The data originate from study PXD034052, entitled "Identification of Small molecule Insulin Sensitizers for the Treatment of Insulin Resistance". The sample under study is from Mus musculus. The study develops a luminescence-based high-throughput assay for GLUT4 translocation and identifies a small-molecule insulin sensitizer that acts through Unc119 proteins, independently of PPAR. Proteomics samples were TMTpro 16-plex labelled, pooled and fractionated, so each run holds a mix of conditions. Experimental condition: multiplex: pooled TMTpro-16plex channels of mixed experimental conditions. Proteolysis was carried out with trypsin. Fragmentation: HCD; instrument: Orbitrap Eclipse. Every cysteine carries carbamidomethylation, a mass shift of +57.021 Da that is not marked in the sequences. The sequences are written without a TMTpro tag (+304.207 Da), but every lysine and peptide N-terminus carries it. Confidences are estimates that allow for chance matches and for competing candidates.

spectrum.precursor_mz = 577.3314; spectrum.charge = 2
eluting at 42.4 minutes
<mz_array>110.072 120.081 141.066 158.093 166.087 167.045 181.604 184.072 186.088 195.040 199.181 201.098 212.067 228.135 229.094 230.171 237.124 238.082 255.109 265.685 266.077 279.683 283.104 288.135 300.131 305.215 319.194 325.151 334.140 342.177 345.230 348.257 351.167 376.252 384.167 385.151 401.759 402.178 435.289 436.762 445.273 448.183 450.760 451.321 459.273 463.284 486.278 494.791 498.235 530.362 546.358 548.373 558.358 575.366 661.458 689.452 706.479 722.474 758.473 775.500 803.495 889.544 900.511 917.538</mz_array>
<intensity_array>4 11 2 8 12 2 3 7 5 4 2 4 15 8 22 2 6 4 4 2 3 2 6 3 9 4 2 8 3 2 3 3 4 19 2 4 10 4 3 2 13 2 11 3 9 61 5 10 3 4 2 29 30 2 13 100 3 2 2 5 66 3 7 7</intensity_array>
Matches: {"ASLINNAF": 0.99}
Modifications: only the fixed ones
Elemental formula: C46[13C]7H85N11[15N]2O15
Precursor mass error: +1.6 ppm
Share of listed intensity explained: 75%
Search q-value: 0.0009
From protein: Endoplasmic reticulum aminopeptidase 1 (Erap1, Q9EQH2)
Position in protein: 626-633
Taxon: Mus musculus
Measured neutral mass: 1152.648 Da
Termini: one end was not made by the enzyme
Annotated peaks: y1 166.087 | y2 237.124 | y3 351.167 | b1 376.252 | b2 463.284 | b4 689.452 | b5 803.495 | b6 917.538 | y3-17 334.140 | y4-17 448.183 | b2-18 445.273 | b3-18 558.358 | b6-17 900.511 | a1 348.257 | a2 435.289 | a3 548.373 | a4 661.458 | a5 775.500 | a6 889.544 | internal NA-28 158.093 | internal NA 186.088 | internal NN-28 201.098 | internal IN 228.135 | internal NN 229.094 | internal NNA 300.131 | internal INN 342.177 | imm. F 120.081 | cleaved tag 305.215